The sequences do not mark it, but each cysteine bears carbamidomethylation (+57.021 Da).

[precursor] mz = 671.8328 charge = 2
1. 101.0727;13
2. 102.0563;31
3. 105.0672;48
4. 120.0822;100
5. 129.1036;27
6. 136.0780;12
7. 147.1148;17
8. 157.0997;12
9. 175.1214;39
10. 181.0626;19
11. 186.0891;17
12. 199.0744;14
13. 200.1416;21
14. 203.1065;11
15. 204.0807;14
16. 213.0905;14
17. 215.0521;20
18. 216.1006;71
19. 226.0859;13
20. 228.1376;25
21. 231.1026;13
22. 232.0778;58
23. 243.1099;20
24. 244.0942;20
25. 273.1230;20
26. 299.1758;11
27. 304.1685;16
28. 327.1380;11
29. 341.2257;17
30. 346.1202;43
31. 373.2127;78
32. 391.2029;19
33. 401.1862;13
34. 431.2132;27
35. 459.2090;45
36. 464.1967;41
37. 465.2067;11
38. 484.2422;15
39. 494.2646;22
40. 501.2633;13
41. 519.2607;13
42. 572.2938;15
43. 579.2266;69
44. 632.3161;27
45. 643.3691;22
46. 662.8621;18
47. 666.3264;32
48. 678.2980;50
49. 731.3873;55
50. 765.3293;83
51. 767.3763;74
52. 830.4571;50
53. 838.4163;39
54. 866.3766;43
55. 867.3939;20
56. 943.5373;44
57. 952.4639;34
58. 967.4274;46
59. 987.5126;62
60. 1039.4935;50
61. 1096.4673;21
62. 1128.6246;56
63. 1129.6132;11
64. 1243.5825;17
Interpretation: VGFSNATFQSER
How sure: 99%
Competing matches: none in contention
PTMs: none
Formula: C58H87N17O20
Theoretical neutral mass: 1341.6313 Da
Cleavages seen: 11 of 11
Precursor neutral mass: 1341.651 Da
Peptide ends: one end was not made by the enzyme
Residues whose order the peaks leave open: none
Identified fragments: 175.1214 [y1]; 519.2607 [y4]; 666.3264 [y5]; 767.3763 [y6]; 838.4163 [y7]; 1243.5825 [y11]; 157.0997 [b2]; 304.1685 [b3]; 391.2029 [b4]; 952.4639 [b9]; 1039.4935 [b10]; 129.1036 [a2]; 273.1230 [int(SNA)]; 101.0727 [Imm-Q]; 102.0563 [Imm-E]; 120.0822 [Imm-F]

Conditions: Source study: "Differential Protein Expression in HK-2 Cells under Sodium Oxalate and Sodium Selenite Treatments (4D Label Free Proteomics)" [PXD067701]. Origin (species): Homo sapiens. Digestion protease: trypsin. Spectra were recorded on Q Exactive using HCD fragmentation.